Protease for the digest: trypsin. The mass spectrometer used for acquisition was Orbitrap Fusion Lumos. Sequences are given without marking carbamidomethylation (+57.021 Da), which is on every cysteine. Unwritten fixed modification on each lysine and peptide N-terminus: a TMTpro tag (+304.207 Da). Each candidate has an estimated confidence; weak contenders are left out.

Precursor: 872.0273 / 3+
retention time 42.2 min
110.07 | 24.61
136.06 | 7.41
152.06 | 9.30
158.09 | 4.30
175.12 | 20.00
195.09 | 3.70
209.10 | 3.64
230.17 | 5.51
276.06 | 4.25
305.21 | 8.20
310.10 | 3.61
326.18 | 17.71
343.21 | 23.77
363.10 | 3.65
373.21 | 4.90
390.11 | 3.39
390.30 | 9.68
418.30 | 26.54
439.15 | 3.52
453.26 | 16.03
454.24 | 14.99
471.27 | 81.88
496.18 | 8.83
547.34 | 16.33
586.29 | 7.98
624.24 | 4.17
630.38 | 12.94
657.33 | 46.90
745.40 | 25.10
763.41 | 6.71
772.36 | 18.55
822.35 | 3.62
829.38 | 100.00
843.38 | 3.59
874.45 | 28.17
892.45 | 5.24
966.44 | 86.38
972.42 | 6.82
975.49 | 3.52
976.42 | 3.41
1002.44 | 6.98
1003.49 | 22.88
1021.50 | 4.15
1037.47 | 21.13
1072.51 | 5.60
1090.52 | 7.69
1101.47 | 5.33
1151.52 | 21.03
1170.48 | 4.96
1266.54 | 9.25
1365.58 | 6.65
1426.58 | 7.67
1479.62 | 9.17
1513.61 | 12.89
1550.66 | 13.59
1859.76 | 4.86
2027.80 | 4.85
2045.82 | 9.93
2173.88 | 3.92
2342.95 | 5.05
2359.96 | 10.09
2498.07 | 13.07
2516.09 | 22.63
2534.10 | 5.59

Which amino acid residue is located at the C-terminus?
Arginine, i.e. R.

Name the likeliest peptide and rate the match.
IET[Phospho]DEESCDNAHGDADQPAR - almost certain

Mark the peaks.
175.12  y1
343.21  y3
471.27  y4
586.29  y5
657.33  y6
772.36  y7
829.38  y8
966.44  y9
1037.47  y10
1151.52  y11
1266.54  y12
1426.58  y13
1513.61  y14
418.30  b1
547.34  b2
843.38  b4
972.42  b5
1101.47  b6
158.09  y1-NH3
326.18  y3-NH3
453.26  y4-H2O
454.24  y4-NH3
630.38  b3-H3PO4
745.40  b4-H3PO4
874.45  b5-H3PO4
1003.49  b6-H3PO4
1090.52  b7-H3PO4
1170.48  b7-H2O
1365.58  b9-H3PO4
1479.62  b10-H3PO4
1550.66  b11-H3PO4
1859.76  b14-H3PO4
2045.82  b16-H3PO4
2173.88  b17-H3PO4
390.30  a1
195.09  internal-HG
209.10  internal-AH
276.06  internal-CD
363.10  internal-SCD
390.11  internal-CDN
110.07  Imm-H
305.21  intact tag

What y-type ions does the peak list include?
y1, y3, y4, y5, y6, y7, y8, y9, y10, y11, y12, y13 and y14.

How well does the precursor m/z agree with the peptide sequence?
The theoretical m/z is 872.0276, which gives an error of -0.4 ppm.